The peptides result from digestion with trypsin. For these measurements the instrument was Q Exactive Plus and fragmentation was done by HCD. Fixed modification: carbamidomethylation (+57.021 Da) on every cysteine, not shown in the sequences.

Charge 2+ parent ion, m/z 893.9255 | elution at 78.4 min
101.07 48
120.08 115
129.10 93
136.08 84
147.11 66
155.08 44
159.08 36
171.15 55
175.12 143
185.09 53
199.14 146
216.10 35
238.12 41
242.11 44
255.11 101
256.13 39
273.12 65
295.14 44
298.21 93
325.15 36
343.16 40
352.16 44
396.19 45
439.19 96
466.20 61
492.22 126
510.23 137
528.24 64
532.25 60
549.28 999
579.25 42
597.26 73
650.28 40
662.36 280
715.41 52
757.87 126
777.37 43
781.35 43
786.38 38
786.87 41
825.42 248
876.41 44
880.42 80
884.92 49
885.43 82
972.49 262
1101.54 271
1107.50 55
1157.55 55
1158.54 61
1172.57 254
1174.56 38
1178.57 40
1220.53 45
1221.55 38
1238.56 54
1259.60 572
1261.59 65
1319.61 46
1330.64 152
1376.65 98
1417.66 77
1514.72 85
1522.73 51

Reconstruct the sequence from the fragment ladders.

The precursor's neutral mass is 1785.836 Da, given m/z 893.9255 and charge 2+.

The y-ion series, read from the C-terminus, with a start of 19.018 (water plus a proton):
y1 175.12: +156.10 = R
y 549.28: +374.16 = a gap, left open
y 662.36: +113.08 = L/I
y 825.42: +163.06 = Y
y 972.49: +147.07 = F
y 1101.54: +129.05 = E
y 1172.57: +71.03 = A
y 1259.60: +87.03 = S
y 1330.64: +71.04 = A
y 1417.66: +87.02 = S
y 1514.72: +97.06 = P
Step from the final y ion to the whole peptide (MH+): 272.12 = a gap, left open

b series, N-terminal end first, starting from the mass of a proton (1.007):
b 216.10: +215.09 = a gap that may be N + T, or Q + S (this step gives no order)
b 273.12: +57.02 = G
b 528.24: +255.12 = a gap, left open
b 1238.56: +710.32 = a gap, left open

These singly charged ions give only part of the sequence: [215.09]GPSASAEFYL[374.16]R. Mass does not tell L from I, so L stands for either.

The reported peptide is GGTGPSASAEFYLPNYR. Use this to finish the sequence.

- GGT: calculated 215.091, observed 215.09
- PNY: calculated 374.159, observed 374.16
Peptide mass: 1785.832 Da (calculated).

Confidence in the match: confident, 99%
Peak assignments: 120.08 [imm. F], 136.08 [imm. Y], 155.08 [int(GP)], 159.08 [int(GT)], 175.12 [y1], 185.09 [int(PS)], 216.10 [b3], 238.12 [int(TGP-H2O)], 242.11 [int(GPS)], 255.11 [b4-H2O], 256.13 [int(TGP)], 273.12 [b4], 343.16 [int(TGPS)], 352.16 [b5-H2O], 439.19 [b6-H2O], 510.23 [b7-H2O], 528.24 [b7], 532.25 [y4-NH3], 549.28 [y4], 597.26 [b8-H2O], 662.36 [y5], 757.87 [y13²⁺], 777.37 [y14-H2O²⁺], 786.38 [y14²⁺], 786.87 [y14²⁺ 13C], 825.42 [y6], 884.92 [p-H2O²⁺], 972.49 [y7], 1101.54 [y8], 1172.57 [y9], 1238.56 [b13], 1259.60 [y10], 1330.64 [y11], 1417.66 [y12], 1514.72 [y13]